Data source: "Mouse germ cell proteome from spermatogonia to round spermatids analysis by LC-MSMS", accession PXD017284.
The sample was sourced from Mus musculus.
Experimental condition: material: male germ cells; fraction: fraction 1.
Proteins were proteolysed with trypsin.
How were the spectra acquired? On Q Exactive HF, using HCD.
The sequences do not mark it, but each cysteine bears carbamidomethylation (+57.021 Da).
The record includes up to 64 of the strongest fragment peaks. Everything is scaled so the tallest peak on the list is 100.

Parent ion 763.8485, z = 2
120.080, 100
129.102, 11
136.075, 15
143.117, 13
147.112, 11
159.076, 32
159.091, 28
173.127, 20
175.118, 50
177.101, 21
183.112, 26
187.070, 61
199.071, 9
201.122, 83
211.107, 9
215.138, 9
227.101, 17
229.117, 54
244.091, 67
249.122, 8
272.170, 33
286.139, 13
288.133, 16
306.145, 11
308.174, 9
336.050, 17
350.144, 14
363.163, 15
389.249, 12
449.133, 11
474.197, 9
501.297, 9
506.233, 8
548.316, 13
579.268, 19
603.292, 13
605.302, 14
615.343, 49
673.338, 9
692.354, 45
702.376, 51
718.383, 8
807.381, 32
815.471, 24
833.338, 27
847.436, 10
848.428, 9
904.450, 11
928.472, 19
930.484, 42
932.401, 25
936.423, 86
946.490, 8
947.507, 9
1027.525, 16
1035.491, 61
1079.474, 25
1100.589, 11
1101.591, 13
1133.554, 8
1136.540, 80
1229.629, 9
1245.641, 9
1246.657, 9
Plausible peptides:
1. DAGFTVEDICMLR (near certain)
Chemical formula: C64H103N17O22S2 | Monoisotopic mass: 1525.6905 Da | Mass error: -5.3 ppm | Matched intensity: 55% | Backbone bonds with an ion: 9 of 12 | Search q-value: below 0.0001 | Protein: Phosphatidylinositol-3,5-bisphosphate 3-phosphatase MTMR14 (Mtmr14, Q8VEL2) | Residues: 418-430 | Protein's organism: Mus musculus | Measured neutral mass: 1525.682 Da | Residues the ladder does not order: D1-A2, C10-L12
Assignments: 120.080 (immonium F), 159.076 (a2), 173.127 (internal TV-CO), 175.118 (y1), 183.112 (internal TV-H2O), 187.070 (b2), 201.122 (internal TV), 211.107 (internal VE-H2O), 229.117 (internal VE), 244.091 (b3), 249.122 (internal FT), 288.133 (internal GFT-H2O), 306.145 (internal GFT), 474.197 (b5-H2O), 579.268 (y4), 692.354 (y5), 807.381 (y6), 936.423 (y7), 1035.491 (y8), 1136.540 (y9)